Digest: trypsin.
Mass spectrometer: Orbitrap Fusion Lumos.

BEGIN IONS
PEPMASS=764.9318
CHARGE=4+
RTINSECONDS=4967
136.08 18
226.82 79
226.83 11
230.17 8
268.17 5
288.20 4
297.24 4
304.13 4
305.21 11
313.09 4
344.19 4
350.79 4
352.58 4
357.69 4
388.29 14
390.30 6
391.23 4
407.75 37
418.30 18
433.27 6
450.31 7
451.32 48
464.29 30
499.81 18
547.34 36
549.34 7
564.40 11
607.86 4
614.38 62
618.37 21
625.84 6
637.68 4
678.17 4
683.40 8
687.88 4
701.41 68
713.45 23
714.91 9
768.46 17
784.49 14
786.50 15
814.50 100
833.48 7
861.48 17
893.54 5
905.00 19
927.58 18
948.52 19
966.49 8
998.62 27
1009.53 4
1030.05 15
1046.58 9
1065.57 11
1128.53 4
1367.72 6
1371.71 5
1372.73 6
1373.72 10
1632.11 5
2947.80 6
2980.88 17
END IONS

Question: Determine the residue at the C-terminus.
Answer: Lysine (K).

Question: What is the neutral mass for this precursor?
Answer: 3055.698 Da, obtained as 4 × (m/z − 1.00728).

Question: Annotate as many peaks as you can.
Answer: {"814.50": "b5", "701.41": "b4", "614.38": "y2", "451.32": "y1", "547.34": "b2", "998.62": "b7", "713.45": "y3", "948.52": "y12(2+)", "905.00": "y11(2+)", "136.08": "imm(Y)", "927.58": "b6", "418.30": "b1", "861.48": "y10(2+)", "768.46": "y8(2+)", "786.50": "a5", "1030.05": "y13(2+)", "784.49": "y4", "305.21": "cleaved tag", "1065.57": "y14(2+)", "1046.58": "y6", "683.40": "b4-H2O", "390.30": "a1"}

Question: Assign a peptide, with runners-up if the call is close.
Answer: [TMTpro]-IEPGLLAYSSGEGK[TMTpro]DFAVYK[TMTpro]
Match confidence: almost certain, 99%
Alternative assignments: none

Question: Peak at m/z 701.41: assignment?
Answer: Identity of m/z 701.41: b4 - the first 4 residues (IEPG), charge 1+.

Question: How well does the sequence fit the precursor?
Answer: The computed m/z is 764.9336; the error is therefore -2.3 ppm.